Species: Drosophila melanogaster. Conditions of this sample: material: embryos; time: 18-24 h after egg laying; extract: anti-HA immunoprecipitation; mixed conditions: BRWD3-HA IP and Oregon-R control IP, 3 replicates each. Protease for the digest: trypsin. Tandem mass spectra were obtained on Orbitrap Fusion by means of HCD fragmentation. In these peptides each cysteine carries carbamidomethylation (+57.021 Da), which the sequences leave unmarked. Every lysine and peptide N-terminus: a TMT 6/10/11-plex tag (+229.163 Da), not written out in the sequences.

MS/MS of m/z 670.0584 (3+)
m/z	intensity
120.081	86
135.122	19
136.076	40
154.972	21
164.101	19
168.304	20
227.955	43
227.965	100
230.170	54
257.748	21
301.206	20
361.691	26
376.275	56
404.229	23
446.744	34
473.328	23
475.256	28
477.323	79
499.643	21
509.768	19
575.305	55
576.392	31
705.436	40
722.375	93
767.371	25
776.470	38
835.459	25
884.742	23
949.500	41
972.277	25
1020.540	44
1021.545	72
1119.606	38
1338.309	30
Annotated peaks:
| m/z | ion |
|---|---|
| 120.081 | immonium F |
| 230.170 | tag ion |
| 376.275 | y1 |
| 477.323 | y2 |
| 575.305 | b3 |
| 576.392 | y3 |
| 705.436 | y4 |
| 722.375 | b4 |
| 776.470 | y5 |
| 835.459 | b5 |
| 949.500 | b7 |
| 1020.540 | b8 |
| 1119.606 | b9 |
Ranking:
1) DMVFIGGAVLAEVTK (almost certain, 99%)
Monoisotopic mass: 2007.1480 Da
Error: +2.7 ppm
Matched intensity: 51%
Backbone bonds with an ion: 11 of 14
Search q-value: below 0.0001
Order not fixed by the main ion series: D1-V3